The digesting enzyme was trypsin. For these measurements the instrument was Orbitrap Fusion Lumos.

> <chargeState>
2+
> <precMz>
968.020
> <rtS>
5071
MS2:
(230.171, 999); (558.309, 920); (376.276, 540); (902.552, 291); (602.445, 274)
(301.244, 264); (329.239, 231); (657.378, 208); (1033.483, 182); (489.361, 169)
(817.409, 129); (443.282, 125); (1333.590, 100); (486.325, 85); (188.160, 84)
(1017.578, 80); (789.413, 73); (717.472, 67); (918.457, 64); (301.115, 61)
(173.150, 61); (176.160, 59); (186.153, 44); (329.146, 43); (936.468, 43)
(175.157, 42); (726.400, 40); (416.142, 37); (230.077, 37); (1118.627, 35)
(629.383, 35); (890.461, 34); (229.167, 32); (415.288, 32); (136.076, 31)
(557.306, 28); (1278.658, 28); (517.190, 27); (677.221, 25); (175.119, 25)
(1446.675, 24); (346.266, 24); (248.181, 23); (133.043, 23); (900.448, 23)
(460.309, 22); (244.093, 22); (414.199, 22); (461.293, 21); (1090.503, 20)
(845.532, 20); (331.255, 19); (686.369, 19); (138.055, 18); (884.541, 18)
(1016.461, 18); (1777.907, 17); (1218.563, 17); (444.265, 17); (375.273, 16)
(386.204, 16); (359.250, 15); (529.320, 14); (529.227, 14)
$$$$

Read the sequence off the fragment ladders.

A neutral mass of 1934.025 Da follows from the precursor at m/z 968.020 with charge 2+.

y series, reading in from the C-terminus, initial value water plus a proton (19.018):
y1 376.276: +357.258 = K(+229.16)
y2 489.361: +113.085 = L/I
y3 602.445: +113.084 = L/I
y4 717.472: +115.027 = D
y5 845.532: +128.060 = Q
y6 902.552: +57.020 = G
y7 1017.578: +115.026 = a gap consistent with D
y8 1118.627: +101.049 = T
y9 1278.658: +160.031 = C(+57.02)
The whole peptide (MH+) lies 656.37 above the last y ion, matching an unresolved gap

b ladder from the N-terminus, baseline proton = 1.007:
b1 329.239: +328.232 = V with the terminal +229.16
b2 443.282: +114.043 = N
b3 558.309: +115.027 = D
b4 657.378: +99.069 = V
b5 817.409: +160.031 = C(+57.02)
b6 918.457: +101.048 = T
b7 1033.483: +115.026 = a gap consistent with D
b8 1090.503: +57.020 = G
b9 1218.563: +128.060 = Q
b10 1333.590: +115.027 = D
b11 1446.675: +113.085 = L/I
(MH+ - H2O) less the final b ion: 470.35 = possibly K(+229.16) + L/I

Putting the steps together: [TMT6plex]-VNDVC[Carbamidomethyl]T<gap 115.026>GQDLLK[TMT6plex]. This is not a full sequence. L is written for L/I.

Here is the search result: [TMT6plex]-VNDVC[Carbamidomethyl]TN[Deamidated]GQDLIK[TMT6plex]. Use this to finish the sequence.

The gap of 115.026 is N[Deamidated], calculated 115.027.
The peptide's calculated mass is 1934.018 Da.

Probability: 99%
Labelled peaks: 133.043 imm(C(cam)) | 230.077 internal ND | 230.171 whole tag | 244.093 internal QD | 301.115 internal N[Deamidated]GQ | 301.244 a1 | 329.146 internal NDV | 329.239 b1 | 359.250 y1-NH3 | 376.276 y1 | 414.199 internal GQDL | 415.288 a2 | 416.142 internal N[Deamidated]GQD | 443.282 b2 | 489.361 y2 | 558.309 b3 | 602.445 y3 | 629.383 a4 | 657.378 b4 | 717.472 y4 | 789.413 a5 | 817.409 b5 | 845.532 y5 | 884.541 y6-H2O | 890.461 a6 | 900.448 b6-H2O | 902.552 y6 | 918.457 b6 | 1016.461 b7-NH3 | 1017.578 y7 | 1033.483 b7 | 1090.503 b8 | 1118.627 y8 | 1218.563 b9 | 1278.658 y9 | 1333.590 b10 | 1446.675 b11